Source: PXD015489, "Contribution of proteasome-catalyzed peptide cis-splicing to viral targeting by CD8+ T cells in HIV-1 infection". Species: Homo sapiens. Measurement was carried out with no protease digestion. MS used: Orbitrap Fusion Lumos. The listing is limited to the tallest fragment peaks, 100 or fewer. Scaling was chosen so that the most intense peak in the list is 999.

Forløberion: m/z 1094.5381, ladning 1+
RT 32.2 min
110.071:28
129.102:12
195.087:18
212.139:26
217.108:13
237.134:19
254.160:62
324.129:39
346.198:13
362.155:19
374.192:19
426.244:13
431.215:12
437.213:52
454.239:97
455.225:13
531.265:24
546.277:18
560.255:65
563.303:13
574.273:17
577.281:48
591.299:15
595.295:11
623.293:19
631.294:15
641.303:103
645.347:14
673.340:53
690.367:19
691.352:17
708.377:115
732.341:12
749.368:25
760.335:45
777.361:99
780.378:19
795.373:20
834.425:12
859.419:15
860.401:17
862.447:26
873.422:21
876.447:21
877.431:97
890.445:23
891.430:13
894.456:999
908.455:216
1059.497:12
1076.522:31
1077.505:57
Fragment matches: 110.07 is imm H, 195.09 is internal-HG, 254.16 is internal-PR, 324.13 is internal-HGE, 426.24 is a4+, 437.21 is b4-NH3+, 454.24 is b4+, 563.30 is a5+, 574.27 is b5-NH3+, 577.28 is internal-PRHGE, 591.30 is b5+, 623.29 is y5-H2O+, 631.29 is b6-NH3+, 641.30 is y5+, 690.37 is internal-PRHGEL, 749.37 is a7+, 760.34 is b7-NH3+, 777.36 is b7+, 780.38 is y6-NH3+, 862.45 is a8+, 873.42 is b8-NH3+, 876.45 is y7-H2O+, 877.43 is y7-NH3+, 890.45 is b8+, 894.46 is y7+, 1076.52 is prec-H2O+, 1077.51 is prec-NH3+
First choice: AEPRHGELW, almost certain
Modified residues: none
Monoisotopic mass: 1093.5305 Da
Error: +0.3 ppm
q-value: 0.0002
Stretches of unproven order: A1-E2, P3-R4, G6-E7